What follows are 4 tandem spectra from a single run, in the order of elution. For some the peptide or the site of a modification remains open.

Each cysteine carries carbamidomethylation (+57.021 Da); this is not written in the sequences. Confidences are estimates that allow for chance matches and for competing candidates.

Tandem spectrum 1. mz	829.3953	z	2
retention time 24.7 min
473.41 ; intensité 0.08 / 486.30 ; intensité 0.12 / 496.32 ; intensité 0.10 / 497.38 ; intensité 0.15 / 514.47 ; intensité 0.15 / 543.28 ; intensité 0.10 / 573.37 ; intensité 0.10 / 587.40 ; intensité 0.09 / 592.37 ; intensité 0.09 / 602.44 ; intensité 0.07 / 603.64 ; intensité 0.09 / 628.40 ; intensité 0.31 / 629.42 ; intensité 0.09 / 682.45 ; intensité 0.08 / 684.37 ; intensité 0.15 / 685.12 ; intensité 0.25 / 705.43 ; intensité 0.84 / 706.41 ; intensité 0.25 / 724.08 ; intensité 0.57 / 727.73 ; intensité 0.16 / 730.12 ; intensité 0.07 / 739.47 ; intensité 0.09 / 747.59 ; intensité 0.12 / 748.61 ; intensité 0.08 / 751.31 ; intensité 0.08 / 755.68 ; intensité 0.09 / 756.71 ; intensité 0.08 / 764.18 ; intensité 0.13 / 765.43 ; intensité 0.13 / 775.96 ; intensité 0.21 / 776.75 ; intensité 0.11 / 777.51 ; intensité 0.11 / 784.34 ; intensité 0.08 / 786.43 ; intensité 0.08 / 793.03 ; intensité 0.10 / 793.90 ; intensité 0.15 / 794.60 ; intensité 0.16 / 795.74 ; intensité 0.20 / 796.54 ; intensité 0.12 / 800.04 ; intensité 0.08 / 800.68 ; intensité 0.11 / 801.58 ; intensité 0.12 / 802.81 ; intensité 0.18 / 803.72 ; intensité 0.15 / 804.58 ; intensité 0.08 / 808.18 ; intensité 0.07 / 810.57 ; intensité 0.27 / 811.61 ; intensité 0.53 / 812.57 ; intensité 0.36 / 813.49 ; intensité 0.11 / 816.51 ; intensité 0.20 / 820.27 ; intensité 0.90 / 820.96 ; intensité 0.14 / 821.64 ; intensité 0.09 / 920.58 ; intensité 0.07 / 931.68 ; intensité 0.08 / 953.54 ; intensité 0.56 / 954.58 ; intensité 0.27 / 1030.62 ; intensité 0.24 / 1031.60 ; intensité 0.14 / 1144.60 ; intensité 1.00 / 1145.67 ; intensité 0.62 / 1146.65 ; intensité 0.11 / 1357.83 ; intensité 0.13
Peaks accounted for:
* 705.43 = y6
* 1144.60 = y10
* 1357.83 = y12 +NV
* 765.43 = y14(2+) +GD
* 514.47 = b5
* 739.47 = b7 +PQ
* 953.54 = b9 +VN[Deamidated]
* 496.32 = b5-H2O
* 497.38 = b5-NH3
* 486.30 = a5
* 706.41 = y6 iso1
* 954.58 = b9 iso1
* 1145.67 = y10 iso1
Possible sequences:
* KGDNVPQVN[Deamidated]GENTER, 80%

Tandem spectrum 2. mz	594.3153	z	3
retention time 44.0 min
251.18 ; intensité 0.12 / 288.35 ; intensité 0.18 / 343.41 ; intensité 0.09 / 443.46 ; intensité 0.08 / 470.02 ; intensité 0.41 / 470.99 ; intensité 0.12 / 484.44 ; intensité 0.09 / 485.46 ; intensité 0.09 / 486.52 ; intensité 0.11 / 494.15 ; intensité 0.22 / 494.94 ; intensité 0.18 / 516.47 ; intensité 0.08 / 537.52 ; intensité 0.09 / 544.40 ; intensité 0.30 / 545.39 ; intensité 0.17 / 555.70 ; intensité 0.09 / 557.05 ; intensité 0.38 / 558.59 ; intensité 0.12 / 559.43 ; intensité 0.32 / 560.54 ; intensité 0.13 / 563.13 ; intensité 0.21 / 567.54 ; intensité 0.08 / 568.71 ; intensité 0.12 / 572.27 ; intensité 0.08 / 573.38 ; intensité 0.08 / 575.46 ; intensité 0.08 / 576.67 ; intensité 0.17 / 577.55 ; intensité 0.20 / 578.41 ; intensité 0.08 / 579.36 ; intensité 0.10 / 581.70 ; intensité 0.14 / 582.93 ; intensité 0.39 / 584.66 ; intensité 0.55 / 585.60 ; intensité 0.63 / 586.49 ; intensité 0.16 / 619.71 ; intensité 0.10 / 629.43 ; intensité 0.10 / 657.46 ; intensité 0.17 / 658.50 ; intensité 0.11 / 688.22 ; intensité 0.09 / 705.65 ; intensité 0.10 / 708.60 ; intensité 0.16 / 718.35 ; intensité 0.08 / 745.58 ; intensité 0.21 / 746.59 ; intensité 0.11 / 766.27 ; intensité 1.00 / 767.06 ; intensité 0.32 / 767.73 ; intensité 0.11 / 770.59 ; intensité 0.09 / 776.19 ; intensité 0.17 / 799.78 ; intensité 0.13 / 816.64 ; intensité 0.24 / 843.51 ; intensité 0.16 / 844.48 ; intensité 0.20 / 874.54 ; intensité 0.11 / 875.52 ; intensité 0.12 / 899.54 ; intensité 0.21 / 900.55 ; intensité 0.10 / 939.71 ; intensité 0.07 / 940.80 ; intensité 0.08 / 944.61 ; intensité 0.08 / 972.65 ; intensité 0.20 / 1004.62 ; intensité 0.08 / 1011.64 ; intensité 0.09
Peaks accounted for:
* 544.40 = y5
* 657.46 = y6 +I
* 770.59 = y7 +L
* 470.02 = y9(2+) +PA
* 708.60 = y13(2+)
* 766.27 = y14(2+) +N[Deamidated]
* 557.05 = y15(3+) +H
* 251.18 = b2 +IH
* 843.51 = b7
* 1011.64 = b9 +PA
* 563.13 = b10(2+) +L
* 619.71 = b11(2+) +I
* 705.65 = b13(2+) +GD
Possible sequences:
* IHN[Deamidated]NTFDPALIGDKPK, 55%
* IHNN[Deamidated]TFDPALIGDKPK, 40%

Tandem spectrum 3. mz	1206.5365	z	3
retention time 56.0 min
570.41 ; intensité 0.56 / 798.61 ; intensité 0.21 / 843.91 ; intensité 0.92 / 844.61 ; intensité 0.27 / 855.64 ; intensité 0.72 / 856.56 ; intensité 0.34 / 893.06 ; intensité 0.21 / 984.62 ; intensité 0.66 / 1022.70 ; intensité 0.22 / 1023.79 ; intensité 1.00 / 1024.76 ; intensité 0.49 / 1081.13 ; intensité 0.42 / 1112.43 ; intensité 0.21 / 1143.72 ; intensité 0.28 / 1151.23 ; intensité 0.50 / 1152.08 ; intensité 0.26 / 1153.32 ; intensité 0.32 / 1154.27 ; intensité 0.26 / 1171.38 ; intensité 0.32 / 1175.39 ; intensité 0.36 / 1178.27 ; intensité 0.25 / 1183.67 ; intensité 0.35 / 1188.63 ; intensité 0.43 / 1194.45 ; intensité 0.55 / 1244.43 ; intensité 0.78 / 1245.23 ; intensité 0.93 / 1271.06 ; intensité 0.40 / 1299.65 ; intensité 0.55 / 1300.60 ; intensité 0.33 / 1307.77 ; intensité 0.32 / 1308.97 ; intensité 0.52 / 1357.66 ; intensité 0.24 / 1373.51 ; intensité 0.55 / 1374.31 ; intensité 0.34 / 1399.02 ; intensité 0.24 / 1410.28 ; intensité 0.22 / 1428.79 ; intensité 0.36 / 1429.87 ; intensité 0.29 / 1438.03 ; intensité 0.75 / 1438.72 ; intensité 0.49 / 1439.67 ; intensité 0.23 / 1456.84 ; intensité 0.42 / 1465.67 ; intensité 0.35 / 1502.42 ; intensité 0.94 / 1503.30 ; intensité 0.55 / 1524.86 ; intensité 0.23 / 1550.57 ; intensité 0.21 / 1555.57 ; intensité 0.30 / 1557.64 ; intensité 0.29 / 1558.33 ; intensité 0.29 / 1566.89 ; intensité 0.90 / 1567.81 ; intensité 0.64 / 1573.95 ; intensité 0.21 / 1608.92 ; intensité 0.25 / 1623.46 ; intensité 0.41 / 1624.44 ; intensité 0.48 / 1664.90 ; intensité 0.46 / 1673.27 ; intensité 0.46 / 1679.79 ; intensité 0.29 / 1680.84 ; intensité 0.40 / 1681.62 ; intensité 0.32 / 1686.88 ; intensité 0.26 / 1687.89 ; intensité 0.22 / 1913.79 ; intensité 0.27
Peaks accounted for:
* 570.41 = y5
* 798.61 = y7 +EV
* 984.62 = y9 +GE
* 1299.65 = y12 +GEE
* 1428.79 = y13 +E
* 1557.64 = y14 +E
* 893.06 = y16(2+) +VK
* 1151.23 = y20(2+)
* 1244.43 = y22(2+) +GE
* 1308.97 = y23(2+) +E
* 1373.51 = y24(2+) +E
* 1438.03 = y25(2+) +E
* 1502.42 = y26(2+) +E
* 1566.89 = y27(2+) +E
* 1623.46 = y28(2+) +L
* 1679.79 = y29(2+) +L
* 1608.92 = b28(2+)
* 1112.43 = b9-NH3
* 1913.79 = y17 or b16-NH3
* 1300.60 = y12 iso1
* 1429.87 = y13 iso1
Possible sequences:
* QELLEEEEEGEEEEEVKEEGEEGEEVGLQPR with an M+2 precursor, 90%
* Q[Deamidated]ELLEEEEEGEEEEEVKEEGEEGEEVGLQPR with an M+1 precursor, 10%

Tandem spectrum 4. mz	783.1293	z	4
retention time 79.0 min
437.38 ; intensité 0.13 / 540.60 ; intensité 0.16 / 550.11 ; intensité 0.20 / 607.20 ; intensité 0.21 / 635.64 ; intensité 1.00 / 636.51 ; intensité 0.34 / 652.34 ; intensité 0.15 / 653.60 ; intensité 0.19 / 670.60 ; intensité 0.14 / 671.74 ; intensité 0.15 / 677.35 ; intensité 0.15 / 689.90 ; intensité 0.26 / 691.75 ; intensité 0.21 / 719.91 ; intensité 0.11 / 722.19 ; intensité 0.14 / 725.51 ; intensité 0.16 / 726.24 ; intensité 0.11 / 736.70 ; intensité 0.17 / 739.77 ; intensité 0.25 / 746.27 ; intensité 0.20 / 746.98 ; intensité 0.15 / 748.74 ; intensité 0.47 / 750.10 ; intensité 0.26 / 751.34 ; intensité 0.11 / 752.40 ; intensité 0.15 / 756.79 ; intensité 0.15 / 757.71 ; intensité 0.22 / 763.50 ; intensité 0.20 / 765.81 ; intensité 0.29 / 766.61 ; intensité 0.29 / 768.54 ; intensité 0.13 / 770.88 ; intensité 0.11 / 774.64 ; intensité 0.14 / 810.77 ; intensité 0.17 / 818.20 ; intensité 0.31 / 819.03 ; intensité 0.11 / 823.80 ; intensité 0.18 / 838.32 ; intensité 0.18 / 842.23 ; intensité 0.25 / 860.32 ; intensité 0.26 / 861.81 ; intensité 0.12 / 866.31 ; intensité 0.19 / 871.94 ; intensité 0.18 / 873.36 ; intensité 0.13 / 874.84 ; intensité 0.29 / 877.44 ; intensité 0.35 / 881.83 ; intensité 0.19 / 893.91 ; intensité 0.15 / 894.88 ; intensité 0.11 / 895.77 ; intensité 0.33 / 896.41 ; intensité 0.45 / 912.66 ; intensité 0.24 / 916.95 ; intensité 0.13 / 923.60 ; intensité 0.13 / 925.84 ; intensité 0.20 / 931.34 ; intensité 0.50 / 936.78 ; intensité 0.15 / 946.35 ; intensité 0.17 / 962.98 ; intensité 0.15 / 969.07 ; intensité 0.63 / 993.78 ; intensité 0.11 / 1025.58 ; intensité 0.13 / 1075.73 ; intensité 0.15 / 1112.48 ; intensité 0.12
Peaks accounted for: no assignments
Possible sequences: no peptide assigned

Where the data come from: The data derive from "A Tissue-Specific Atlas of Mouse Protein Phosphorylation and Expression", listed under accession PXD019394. Species of origin: Mus musculus. Digestion of the proteins employed trypsin. Instrument used: LTQ Orbitrap. Fragmentation used: CID. Fragment masses are of low resolution, good to about 0.5 m/z.